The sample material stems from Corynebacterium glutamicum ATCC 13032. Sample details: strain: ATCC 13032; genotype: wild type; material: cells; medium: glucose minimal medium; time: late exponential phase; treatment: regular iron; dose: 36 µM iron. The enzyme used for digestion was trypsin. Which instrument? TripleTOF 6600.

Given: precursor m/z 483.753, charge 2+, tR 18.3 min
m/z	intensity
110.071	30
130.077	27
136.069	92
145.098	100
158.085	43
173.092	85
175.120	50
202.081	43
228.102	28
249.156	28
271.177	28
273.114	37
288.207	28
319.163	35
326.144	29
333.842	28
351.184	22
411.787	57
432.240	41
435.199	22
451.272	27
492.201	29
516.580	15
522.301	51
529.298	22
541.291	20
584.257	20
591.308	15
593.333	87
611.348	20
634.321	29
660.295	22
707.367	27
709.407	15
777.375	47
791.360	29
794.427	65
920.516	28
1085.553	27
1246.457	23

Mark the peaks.
mz,ion
175.120,y1+ +R
288.207,y2+ +L
451.272,y3+ +Y
522.301,y4+ +A
593.333,y5+ +A
794.427,y7+ +SN
173.092,b2+ +TA
271.177,y2-NH3+
777.375,y7-NH3+
145.098,a2+

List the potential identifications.
TASNAAYLR, high, 99%